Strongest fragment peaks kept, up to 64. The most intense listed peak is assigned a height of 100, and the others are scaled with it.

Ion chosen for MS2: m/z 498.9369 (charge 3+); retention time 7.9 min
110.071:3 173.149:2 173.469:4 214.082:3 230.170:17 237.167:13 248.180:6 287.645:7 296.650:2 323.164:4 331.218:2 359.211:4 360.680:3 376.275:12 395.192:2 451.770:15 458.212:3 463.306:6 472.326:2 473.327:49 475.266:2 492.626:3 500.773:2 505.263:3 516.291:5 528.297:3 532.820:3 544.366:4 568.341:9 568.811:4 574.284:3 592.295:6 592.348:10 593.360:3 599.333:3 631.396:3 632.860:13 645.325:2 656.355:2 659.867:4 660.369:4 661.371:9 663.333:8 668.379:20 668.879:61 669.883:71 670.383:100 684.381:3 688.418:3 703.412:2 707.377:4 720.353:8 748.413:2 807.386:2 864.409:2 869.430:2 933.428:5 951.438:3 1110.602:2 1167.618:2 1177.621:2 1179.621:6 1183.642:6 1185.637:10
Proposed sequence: [TMT6plex]-GM[Oxidation]ASAGSGSAPK[TMT6plex]
Confidence in the match: confident, 99%
PTMs: a TMT 6/10/11-plex tag on the N-terminus, oxidation on M2 and a TMT 6/10/11-plex tag on K12
Calculated mass: 1493.7914 Da
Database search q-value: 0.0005
Precursor neutral mass: 1493.789 Da
Assigned peaks:
230.170 → cleaved tag
237.167 → y2++
376.275 → y1
473.327 → y2
505.263 → b3
528.297 → b4-CH4SO
544.366 → y3
574.284 → b4-H2O
592.295 → b4
599.333 → b5-CH4SO
631.396 → y4
645.325 → b5-H2O
656.355 → b6-CH4SO
663.333 → b5
688.418 → y5
720.353 → b6
807.386 → b7
864.409 → b8
933.428 → b9-H2O
951.438 → b9

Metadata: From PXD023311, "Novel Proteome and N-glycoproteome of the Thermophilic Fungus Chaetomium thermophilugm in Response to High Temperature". Biological source: Thermochaetoides thermophila. Sample conditions: strain: CGMCC 3.17990; material: mycelium; medium: CCM medium; time: 3 days growth; temperature: 30, 50 and 55 °C mixed in one TMT set; fraction: 5. Enzyme: trypsin. Fragmentation by HCD; spectra measured on Q Exactive Plus.